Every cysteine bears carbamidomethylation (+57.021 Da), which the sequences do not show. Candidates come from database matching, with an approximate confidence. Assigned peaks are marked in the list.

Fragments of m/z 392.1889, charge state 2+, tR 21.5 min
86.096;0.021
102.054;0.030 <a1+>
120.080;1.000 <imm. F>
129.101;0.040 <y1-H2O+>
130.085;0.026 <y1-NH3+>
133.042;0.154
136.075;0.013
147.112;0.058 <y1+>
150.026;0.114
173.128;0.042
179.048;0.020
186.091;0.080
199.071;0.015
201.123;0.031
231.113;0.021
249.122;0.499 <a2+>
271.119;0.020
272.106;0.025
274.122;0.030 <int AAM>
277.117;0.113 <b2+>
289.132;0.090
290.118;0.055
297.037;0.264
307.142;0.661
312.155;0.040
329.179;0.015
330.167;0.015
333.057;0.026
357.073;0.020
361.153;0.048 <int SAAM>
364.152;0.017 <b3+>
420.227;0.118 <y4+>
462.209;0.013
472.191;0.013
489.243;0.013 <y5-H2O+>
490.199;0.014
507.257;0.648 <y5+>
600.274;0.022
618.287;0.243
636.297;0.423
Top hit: EFSAAMK
Certainty: less likely
Runners-up: FESAAMK - less likely
Two adjacent residues could be the other way round.
Precursor neutral mass: 782.363 Da

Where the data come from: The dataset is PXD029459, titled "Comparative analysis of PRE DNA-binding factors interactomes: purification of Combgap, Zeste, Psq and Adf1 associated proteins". The sample material stems from Drosophila melanogaster. Sample conditions: strain: S2 cells; material: nuclear extract; extract: immunoprecipitation eluate. Digestion protease: trypsin. These spectra were measured on Orbitrap Fusion Lumos.